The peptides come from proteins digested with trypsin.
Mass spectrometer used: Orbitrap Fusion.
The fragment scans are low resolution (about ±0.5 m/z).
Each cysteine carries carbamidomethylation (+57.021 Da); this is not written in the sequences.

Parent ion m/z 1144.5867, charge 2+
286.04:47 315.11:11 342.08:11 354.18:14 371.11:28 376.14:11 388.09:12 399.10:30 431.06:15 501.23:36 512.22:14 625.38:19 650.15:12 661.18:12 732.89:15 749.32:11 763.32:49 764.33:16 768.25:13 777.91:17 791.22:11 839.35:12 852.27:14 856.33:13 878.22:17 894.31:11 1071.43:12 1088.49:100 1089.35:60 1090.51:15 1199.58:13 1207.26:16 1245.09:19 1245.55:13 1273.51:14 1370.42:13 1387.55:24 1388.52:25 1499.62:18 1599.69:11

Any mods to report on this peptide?
Yes (oxidation on M7).

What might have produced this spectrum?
{"LGDILLM(ox)ENGQPLDFDLAAAR": "99%"}

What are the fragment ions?
286.04 (b3), 371.11 (a4 or y4-17), 388.09 (y4), 399.10 (b4), 501.23 (y5), 512.22 (b5), 625.38 (b6), 763.32 (y7), 764.33 (y7 iso1), 878.22 (y8), 1071.43 (y10-17), 1088.49 (y10), 1089.35 (y10 iso1), 1199.58 (y11-17), 1273.51 (y12), 1387.55 (y13), 1388.52 (y13 iso1), 1499.62 (y14-17)

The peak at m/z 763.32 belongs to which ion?
m/z 763.32 is y7: the last 7 residues (FDLAAAR), charge 1+.

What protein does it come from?
Arginine biosynthesis bifunctional protein ArgJ (argJ, Q11AB4), residues 343 to 363.

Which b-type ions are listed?
b3, b4, b5 and b6.

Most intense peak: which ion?
m/z 1088.49 corresponds to y10, i.e. the last 10 residues (PLDFDLAAAR), charge 1+.